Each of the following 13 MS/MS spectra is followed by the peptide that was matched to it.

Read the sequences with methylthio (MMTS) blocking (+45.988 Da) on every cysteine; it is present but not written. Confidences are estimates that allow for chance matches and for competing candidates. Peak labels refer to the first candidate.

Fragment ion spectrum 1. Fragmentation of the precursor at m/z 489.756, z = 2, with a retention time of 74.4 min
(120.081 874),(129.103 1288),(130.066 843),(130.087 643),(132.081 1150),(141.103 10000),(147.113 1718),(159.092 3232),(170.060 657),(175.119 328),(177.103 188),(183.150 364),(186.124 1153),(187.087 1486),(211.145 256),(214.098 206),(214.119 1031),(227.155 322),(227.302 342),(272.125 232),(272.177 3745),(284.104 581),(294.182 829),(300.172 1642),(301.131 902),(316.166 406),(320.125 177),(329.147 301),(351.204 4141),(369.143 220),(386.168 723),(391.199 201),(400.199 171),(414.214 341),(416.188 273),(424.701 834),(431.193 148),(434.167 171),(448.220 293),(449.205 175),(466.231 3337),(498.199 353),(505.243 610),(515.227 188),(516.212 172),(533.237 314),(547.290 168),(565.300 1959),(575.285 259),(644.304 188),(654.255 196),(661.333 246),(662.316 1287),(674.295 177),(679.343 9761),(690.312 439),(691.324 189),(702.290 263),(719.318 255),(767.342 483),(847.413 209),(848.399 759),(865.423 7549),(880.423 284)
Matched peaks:
147.11  y1 +K
294.18  y2 +F
351.20  y3 +G
466.23  y4 +D
565.30  y5 +V
679.34  y6 +N
865.42  y7 +W
300.17  b2 +IW
414.21  b3 +N
129.10  y1-18
130.09  y1-17
448.22  y4-18
449.21  y4-17
547.29  y5-18
661.33  y6-18
662.32  y6-17
847.41  y7-18
848.40  y7-17
424.70  y7-17^2
272.18  a2
186.12  int. NV-28
214.12  int. NV
272.13  int. VDG
301.13  int. WN
320.13  int. DGF
329.15  int. NVD
386.17  int. NVDG
400.20  int. WNV
515.23  int. WNVD
120.08  Imm-F
159.09  Imm-W
Call: IWNVDGFK - 0.99
Elemental formula: C47H67N11O12
Intensity explained: 69%
Order not fixed by the main ion series: none

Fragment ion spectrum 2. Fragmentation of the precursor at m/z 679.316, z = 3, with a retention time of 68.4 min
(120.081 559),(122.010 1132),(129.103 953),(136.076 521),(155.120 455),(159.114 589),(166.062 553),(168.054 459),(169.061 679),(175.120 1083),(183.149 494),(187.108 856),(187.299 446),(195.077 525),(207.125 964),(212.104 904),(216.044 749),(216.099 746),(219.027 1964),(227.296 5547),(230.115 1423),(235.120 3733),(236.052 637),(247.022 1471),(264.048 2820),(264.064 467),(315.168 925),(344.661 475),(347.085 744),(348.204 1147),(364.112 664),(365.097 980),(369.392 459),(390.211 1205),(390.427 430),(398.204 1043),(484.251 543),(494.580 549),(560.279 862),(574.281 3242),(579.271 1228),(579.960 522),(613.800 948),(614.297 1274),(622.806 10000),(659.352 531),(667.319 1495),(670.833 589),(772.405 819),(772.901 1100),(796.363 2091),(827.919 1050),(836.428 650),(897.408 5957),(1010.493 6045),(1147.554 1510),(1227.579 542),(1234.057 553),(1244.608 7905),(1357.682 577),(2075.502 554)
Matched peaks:
175.12  y1 +R
390.21  y4 +GAS
667.32  y6 +NY
796.36  y7 +E
897.41  y8 +T
1010.49  y9 +L
1147.55  y10 +H
574.28  y10^2
1244.61  y11 +P
622.81  y11^2
1357.68  y12 +I
772.41  y14^2 +SV
836.43  y15^2 +Q
264.05  b2 +CN
365.10  b3 +T
1227.58  y11-17
613.80  y11-18^2
614.30  y11-17^2
670.83  y12-17^2
827.92  y15-17^2
247.02  b2-17
347.09  b3-18
122.01  a1
236.05  a2
159.11  int. SV-28
187.11  int. SV
207.13  int. PH-28
212.10  int. TQ-18
216.10  int. NT
230.12  int. TQ
235.12  int. PH
315.17  int. QSV
348.20  int. IPH
136.08  Imm-Y
772.90  y14^2 M+1
Call: CNTQSVIPHLTENYGASR - 0.99
Elemental formula: C84H134N26O29S2
Intensity explained: 75%
Order not fixed by the main ion series: C1-N2, S5-V6, N13-Y14, G15-S17

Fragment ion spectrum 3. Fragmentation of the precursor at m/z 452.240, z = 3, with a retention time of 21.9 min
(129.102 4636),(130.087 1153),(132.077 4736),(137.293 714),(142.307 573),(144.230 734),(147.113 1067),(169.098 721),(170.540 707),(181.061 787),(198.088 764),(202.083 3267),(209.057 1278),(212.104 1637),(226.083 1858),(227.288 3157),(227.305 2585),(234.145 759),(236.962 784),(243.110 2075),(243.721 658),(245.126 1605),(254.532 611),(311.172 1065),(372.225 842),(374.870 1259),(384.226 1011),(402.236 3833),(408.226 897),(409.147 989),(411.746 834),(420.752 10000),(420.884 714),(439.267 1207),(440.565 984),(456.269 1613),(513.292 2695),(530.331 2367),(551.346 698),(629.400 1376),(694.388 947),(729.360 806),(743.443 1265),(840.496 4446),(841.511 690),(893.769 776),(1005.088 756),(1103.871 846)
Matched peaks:
147.11  y1 +K
234.15  y2 +S
402.24  y4 +PA
530.33  y5 +K
629.40  y6 +V
743.44  y7 +N
372.23  y7^2
840.50  y8 +P
420.75  y8^2
456.27  y9^2 +A
513.29  y11^2 +GG
243.11  b2 +NQ
129.10  y1-18
130.09  y1-17
384.23  y4-18
411.75  y8-18^2
226.08  b2-17
169.10  int. AP
202.08  int. SGG
212.10  int. PN
311.17  int. PNV
439.27  int. PNVK
Call: NQSGGAPNVKPASK - 0.99
Elemental formula: C56H95N19O20
Intensity explained: 62%
Order not fixed by the main ion series: N1-Q2, P11-A12

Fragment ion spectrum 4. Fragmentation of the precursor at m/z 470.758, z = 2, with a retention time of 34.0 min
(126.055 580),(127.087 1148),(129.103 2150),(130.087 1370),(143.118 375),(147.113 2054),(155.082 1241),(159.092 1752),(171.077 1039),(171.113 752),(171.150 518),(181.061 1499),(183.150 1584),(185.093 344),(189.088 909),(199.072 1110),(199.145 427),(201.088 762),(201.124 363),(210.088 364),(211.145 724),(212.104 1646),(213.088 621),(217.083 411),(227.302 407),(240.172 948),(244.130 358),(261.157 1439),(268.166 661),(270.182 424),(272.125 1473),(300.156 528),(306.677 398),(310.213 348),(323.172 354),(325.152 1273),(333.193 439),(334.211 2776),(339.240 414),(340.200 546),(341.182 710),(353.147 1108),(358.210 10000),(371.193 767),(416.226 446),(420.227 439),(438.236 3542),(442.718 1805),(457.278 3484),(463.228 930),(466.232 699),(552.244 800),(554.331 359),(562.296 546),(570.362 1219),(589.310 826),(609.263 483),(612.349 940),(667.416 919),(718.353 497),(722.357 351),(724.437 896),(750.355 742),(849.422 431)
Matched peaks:
147.11  y1 +K
261.16  y2 +N
358.21  y3 +P
457.28  y4 +V
570.36  y5 +I
667.42  y6 +P
334.21  y6^2
724.44  y7 +G
217.08  b2 +ES
129.10  y1-18
130.09  y1-17
244.13  y2-17
340.20  y3-18
341.18  y3-17
199.07  b2-18
353.15  b4-18
466.23  b5-18
189.09  a2
127.09  int. GP-28
155.08  int. GP
183.15  int. PI-28
211.15  int. PI
212.10  int. PN
268.17  int. GPI
310.21  int. PIV
Call: ESGPIVPNK - 0.99
Elemental formula: C41H69N11O14
Intensity explained: 57%
Order not fixed by the main ion series: E1-S2

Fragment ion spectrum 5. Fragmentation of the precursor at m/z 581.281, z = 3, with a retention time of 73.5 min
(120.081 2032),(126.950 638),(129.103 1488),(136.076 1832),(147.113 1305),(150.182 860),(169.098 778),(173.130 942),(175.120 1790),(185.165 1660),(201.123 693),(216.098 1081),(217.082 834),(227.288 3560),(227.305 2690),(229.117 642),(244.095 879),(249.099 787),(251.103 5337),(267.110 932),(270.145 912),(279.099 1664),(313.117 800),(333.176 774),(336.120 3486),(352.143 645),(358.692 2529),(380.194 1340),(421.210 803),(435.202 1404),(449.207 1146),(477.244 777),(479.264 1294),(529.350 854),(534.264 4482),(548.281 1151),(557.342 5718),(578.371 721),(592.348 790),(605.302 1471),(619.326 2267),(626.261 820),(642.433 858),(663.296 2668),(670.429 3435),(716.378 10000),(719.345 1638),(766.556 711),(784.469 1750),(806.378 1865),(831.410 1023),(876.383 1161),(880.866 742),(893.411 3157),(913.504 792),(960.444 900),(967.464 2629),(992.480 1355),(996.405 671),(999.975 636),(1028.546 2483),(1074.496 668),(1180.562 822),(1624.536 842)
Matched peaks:
175.12  y1 +R
477.24  y4 +SSQ
534.26  y5 +G
605.30  y6 +A
719.35  y7 +N
806.38  y8 +S
893.41  y9 +S
992.48  y10 +V
1180.56  y12 +ST
279.10  b2 +DY
336.12  b3 +G
449.21  b4 +L
876.38  y9-17
251.10  a2
421.21  a4
216.10  int. AGS
136.08  Imm-Y
Call: DYGLISTVSSNAGSSQR - 0.99
Elemental formula: C71H116N22O29
Intensity explained: 32%
Order not fixed by the main ion series: D1-Y2, S6-T7, S14-Q16

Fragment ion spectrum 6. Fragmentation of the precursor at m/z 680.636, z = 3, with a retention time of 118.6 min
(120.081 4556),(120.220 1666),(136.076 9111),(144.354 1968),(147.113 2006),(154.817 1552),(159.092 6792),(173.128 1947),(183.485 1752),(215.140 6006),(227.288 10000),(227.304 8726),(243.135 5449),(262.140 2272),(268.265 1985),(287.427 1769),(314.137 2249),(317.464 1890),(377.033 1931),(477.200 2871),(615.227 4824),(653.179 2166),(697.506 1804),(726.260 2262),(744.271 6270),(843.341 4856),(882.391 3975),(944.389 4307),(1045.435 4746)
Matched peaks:
147.11  y1 +K
262.14  y2 +D
615.23  y5 +GCF
744.27  y6 +E
843.34  y7 +V
944.39  y8 +T
1045.44  y9 +T
243.14  b2 +LE
882.39  b7
726.26  y6-18
215.14  a2
314.14  int. PSE
477.20  int. EYPS
120.08  Imm-F
136.08  Imm-Y
Call: LEYPSEYITTVEGCFDK - 0.99
Elemental formula: C91H134N18O31S2
Intensity explained: 59%
Order not fixed by the main ion series: L1-E2, Y3-Y7, G13-F15

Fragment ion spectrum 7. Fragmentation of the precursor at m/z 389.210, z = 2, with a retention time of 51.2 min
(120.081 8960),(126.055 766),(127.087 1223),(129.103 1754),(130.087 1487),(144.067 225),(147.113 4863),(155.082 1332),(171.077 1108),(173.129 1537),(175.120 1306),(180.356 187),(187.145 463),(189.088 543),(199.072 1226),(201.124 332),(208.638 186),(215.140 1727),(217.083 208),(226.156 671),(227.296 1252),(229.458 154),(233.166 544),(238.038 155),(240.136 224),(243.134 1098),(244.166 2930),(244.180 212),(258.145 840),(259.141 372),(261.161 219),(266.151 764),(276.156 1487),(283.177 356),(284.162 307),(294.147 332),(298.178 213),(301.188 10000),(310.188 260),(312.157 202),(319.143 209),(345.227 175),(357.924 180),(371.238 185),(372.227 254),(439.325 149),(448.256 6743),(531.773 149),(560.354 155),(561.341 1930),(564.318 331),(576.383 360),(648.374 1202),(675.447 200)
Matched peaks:
147.11  y1 +K
244.17  y2 +P
301.19  y3 +G
448.26  y4 +F
561.34  y5 +L
648.37  y6 +S
217.08  b2 +ES
129.10  y1-18
130.09  y1-17
226.16  y2-18
283.18  y3-18
284.16  y3-17
199.07  b2-18
312.16  b3-18
189.09  a2
127.09  int. GP-28
155.08  int. GP
173.13  int. SL-28
201.12  int. SL
233.17  int. LF-28
261.16  int. LF
120.08  Imm-F
Call: ESLFGPK - 0.99
Elemental formula: C36H56N8O11
Intensity explained: 76%
Order not fixed by the main ion series: none

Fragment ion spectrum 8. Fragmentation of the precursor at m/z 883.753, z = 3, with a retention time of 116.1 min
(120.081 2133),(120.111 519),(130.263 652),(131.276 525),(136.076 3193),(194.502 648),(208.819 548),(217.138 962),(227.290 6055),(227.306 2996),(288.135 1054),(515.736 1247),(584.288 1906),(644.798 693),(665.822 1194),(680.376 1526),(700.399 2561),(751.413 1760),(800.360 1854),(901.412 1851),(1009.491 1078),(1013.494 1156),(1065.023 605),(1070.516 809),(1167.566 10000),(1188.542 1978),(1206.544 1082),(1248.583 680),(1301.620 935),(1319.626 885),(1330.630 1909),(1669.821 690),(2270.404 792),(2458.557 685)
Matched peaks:
680.38  y6
751.41  y7 +A
1013.49  y9 +CI
1070.52  y10 +G
1167.57  y11 +P
584.29  y11^2
1330.63  y12 +Y
665.82  y12^2
800.36  b7
901.41  b8 +T
1206.54  b11 +FAS
1319.63  b12 +L
515.74  b9-18^2
1188.54  b11-18
1301.62  b12-18
120.08  Imm-F
136.08  Imm-Y
Call: FHEETGVTFASLYPGCIASTGLFR - 0.90
Elemental formula: C120H177N29O35S2
Intensity explained: 62%
Order not fixed by the main ion series: F1-V7, F9-S11, C16-I17, S19-R24

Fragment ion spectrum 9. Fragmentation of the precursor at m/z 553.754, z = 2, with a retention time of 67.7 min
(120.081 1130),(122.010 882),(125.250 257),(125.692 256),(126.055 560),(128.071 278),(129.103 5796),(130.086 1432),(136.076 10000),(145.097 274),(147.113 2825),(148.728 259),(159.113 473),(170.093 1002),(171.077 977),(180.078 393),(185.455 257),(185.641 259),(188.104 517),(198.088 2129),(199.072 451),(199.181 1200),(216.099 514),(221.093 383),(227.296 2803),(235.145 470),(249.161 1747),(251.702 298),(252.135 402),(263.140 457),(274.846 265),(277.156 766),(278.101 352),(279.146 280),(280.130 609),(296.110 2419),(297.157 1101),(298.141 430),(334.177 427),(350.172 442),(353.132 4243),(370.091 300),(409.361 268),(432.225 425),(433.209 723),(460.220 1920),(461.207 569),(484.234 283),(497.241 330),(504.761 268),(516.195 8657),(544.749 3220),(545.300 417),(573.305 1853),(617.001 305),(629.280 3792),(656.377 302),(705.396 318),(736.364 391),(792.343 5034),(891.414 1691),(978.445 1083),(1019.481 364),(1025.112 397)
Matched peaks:
147.11  y1 +K
296.11  y2 +C
353.13  y3 +G
516.20  y4 +Y
629.28  y5 +I
792.34  y6 +Y
891.41  y7 +V
978.45  y8 +S
216.10  b2 +QS
129.10  y1-18
130.09  y1-17
278.10  y2-18
198.09  b2-18
199.07  b2-17
297.16  b3-18
298.14  b3-17
460.22  b4-18
461.21  b4-17
573.31  b5-18
736.36  b6-18
188.10  a2
544.75  parent-18^2
221.09  int. YG
235.15  int. VY-28
249.16  int. YI-28
263.14  int. VY
277.16  int. YI
334.18  int. IYG
350.17  int. SVY
370.09  int. YGC
497.24  int. YIYG
136.08  Imm-Y
Call: QSVYIYGCK - 0.99
Elemental formula: C49H75N11O14S2
Intensity explained: 79%
Order not fixed by the main ion series: none

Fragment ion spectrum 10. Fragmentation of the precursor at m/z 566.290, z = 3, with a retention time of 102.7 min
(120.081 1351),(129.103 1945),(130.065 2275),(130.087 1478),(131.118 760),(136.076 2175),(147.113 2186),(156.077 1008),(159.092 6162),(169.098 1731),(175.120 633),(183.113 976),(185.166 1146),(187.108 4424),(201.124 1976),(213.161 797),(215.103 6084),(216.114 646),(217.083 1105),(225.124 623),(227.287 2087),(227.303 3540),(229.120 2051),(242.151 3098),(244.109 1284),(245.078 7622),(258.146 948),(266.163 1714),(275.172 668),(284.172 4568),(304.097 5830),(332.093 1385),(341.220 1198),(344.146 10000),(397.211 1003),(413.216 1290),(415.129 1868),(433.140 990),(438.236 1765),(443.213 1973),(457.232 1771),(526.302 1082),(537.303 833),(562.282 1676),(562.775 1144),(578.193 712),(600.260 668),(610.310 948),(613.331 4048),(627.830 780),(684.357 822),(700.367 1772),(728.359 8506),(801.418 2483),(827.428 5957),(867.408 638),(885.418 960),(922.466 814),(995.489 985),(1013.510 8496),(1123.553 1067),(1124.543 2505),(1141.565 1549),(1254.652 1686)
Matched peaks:
147.11  y1 +K
284.17  y2 +H
413.22  y3 +E
526.30  y4 +L
613.33  y5 +S
728.36  y6 +D
827.43  y7 +V
1013.51  y8 +W
1141.57  y9 +Q
1254.65  y10 +L
627.83  y10^2
215.10  b2 +VD
344.15  b3 +E
443.21  b4 +V
684.36  b6 +LQ
129.10  y1-18
130.09  y1-17
266.16  y2-18
995.49  y8-18
1123.55  y9-18
1124.54  y9-17
562.28  y9-18^2
562.78  y9-17^2
187.11  a2
183.11  int. SL-18
185.17  int. VL-28
201.12  int. SL
213.16  int. VL
217.08  int. DE-28
229.12  int. EV
242.15  int. LQ
245.08  int. DE
341.22  int. VLQ
457.23  int. DEVL
159.09  Imm-W
Call: VDEVLQWVDSLEHK - 0.99
Elemental formula: C76H117N19O25
Intensity explained: 71%
Order not fixed by the main ion series: V1-D2

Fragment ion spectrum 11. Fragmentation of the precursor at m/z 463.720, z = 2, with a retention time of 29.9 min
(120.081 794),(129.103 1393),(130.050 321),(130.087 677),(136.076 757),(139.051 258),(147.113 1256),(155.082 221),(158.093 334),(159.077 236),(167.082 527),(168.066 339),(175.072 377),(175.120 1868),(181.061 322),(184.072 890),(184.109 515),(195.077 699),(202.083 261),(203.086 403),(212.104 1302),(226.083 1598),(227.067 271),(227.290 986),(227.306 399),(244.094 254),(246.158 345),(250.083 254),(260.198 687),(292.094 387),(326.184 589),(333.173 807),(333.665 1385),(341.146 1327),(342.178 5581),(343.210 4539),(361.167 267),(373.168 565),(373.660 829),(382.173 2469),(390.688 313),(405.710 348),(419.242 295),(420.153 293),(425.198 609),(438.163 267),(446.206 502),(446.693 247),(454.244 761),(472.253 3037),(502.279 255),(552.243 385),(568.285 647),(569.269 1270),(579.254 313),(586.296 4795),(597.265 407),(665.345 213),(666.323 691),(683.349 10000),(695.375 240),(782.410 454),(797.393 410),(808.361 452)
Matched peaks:
175.12  y1 +R
246.16  y2 +A
343.21  y3 +P
472.25  y4 +E
586.30  y5 +N
683.35  y6 +P
342.18  y6^2
797.39  y7 +N
130.05  b1 +[+42.0106]-S
244.09  b2 +N
341.15  b3 +P
158.09  y1-17
326.18  y3-17
454.24  y4-18
568.29  y5-18
569.27  y5-17
665.35  y6-18
666.32  y6-17
333.17  y6-18^2
333.67  y6-17^2
390.69  y7-17^2
226.08  b2-18
227.07  b2-17
438.16  b4-17
184.11  int. NP-28
212.10  int. NP
Call: [+42.0106]-SNPNEPAR - 0.99
Elemental formula: C37H59N13O15
Intensity explained: 67%
Order not fixed by the main ion series: none

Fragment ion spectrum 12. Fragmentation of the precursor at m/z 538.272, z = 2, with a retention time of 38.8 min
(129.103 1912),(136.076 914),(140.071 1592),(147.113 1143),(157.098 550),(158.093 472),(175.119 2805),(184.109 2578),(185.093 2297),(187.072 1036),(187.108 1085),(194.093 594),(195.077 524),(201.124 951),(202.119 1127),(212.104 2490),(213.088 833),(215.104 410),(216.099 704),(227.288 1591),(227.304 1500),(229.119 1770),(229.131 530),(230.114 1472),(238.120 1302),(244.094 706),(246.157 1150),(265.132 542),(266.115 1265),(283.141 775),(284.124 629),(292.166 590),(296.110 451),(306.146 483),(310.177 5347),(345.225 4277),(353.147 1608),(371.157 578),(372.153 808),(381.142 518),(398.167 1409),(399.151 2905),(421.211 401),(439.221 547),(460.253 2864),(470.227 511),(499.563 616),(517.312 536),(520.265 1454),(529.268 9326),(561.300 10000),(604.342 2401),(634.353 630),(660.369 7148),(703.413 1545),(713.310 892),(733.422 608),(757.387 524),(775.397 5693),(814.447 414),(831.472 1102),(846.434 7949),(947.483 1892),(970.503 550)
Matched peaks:
175.12  y1 +R
246.16  y2 +A
345.23  y3 +V
460.25  y4 +D
561.30  y5 +T
660.37  y6 +V
775.40  y7 +D
846.43  y8 +A
947.48  y9 +T
230.11  b2 +QT
158.09  y1-17
229.13  y2-17
757.39  y7-18
212.10  b2-18
213.09  b2-17
283.14  b3-18
284.12  b3-17
398.17  b4-18
399.15  b4-17
713.31  b7-18
202.12  a2
529.27  parent-18^2
187.07  int. AD
187.11  int. DV-28
201.12  int. VT
215.10  int. DV
Call: QTADVTDVAR - 0.99
Elemental formula: C43H74N14O18
Intensity explained: 62%
Order not fixed by the main ion series: none

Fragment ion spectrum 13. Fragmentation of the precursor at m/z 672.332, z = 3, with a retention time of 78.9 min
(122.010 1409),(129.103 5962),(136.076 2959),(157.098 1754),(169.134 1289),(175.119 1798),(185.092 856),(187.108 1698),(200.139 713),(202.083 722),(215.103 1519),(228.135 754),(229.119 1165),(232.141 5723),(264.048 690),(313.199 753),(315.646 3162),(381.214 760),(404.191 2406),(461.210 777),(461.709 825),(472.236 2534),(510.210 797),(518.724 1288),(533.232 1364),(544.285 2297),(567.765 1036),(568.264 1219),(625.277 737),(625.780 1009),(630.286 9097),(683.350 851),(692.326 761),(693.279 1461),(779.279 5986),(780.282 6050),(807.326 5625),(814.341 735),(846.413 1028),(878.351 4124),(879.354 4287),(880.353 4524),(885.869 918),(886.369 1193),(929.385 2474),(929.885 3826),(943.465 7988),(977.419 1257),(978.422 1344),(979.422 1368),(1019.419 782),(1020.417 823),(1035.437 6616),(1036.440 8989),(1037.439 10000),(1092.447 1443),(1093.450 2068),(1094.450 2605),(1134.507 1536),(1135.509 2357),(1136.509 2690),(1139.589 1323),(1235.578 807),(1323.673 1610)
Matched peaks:
175.12  y1 +R
683.35  y5
846.41  y6 +Y
943.47  y7 +P
472.24  y7^2
1139.59  y9 +PV
1323.67  y11 +PS
215.10  b2 +VD
692.33  b6
187.11  a2
136.08  Imm-Y
Call: VDYSNLPSPVPYEELHR - 0.90
Elemental formula: C91H135N23O29
Intensity explained: 15%
Order not fixed by the main ion series: V1-D2, Y3-L6, P7-S8, P9-V10, E13-H16

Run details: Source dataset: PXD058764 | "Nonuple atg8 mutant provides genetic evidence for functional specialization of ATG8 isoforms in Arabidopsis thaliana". Material from Arabidopsis thaliana was analysed. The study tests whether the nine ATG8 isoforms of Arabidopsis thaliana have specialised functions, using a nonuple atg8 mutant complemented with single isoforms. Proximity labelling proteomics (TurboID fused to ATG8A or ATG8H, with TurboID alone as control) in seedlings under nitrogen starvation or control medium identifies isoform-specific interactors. Seedlings in ½ MS or nitrogen-free ½ MS overnight, 50 µM biotin 1 h; streptavidin pull-down, on-bead trypsin digestion; nanoLC C18 120 min gradient, Orbitrap Exploris 480 DDA with FAIMS (CV −45/−60/−75 V). The sample: strain: Col-0; material: seedlings, 7-day-old; extract: streptavidin pull-down of biotinylated proteins, on-bead trypsin digest. Digestion of the proteins employed trypsin. Spectra were recorded on Orbitrap Exploris 480 using HCD fragmentation.